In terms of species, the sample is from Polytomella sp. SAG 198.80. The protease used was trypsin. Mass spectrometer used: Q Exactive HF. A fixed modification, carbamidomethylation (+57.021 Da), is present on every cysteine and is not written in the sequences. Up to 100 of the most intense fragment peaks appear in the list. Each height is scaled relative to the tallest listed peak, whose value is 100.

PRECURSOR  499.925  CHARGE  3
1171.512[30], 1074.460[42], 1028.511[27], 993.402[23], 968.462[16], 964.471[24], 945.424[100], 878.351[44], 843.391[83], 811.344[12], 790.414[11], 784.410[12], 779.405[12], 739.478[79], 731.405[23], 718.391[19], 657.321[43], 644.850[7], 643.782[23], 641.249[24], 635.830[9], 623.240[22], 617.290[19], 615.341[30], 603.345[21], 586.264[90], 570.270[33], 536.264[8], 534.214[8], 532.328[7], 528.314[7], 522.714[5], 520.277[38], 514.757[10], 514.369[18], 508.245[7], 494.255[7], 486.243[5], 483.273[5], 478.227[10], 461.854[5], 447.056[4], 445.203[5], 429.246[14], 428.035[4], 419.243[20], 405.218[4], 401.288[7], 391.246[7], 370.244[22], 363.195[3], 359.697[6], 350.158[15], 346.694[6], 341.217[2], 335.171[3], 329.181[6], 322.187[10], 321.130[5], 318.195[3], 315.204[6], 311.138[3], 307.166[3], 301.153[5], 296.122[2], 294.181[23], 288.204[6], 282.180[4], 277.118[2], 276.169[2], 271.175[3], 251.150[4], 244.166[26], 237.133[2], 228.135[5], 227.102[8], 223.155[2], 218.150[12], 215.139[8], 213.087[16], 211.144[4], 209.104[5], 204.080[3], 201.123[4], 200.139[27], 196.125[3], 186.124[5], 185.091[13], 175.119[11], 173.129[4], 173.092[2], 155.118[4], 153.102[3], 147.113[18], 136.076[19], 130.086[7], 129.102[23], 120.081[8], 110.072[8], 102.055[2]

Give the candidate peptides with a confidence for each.
NLIEGKGEYFEAK
Certainty: 0.99

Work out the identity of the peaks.
843.39: y7, 657.32: y5, 570.27: y10-H2O 2+, 200.14: a2, 1028.51: y9, 129.10: y1-H2O, 136.08: imm. Y, 147.11: y1, 218.15: y2, 478.23: KGEY internal, 514.76: y9 2+, 635.83: y11 2+, 120.08: imm. F, 130.09: y1-NH3, 494.26: y4, 329.18: y3-H2O, 486.24: y8 2+, 228.14: b2, 201.12: y2-NH3, 102.06: imm. E, 341.22: b3

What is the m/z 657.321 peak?
The peak at m/z 657.321 is assigned to y5, which represents the last 5 residues (YFEAK), charge 1+.

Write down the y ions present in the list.
y1, y2, y4, y5, y7, y8, y9 and y11.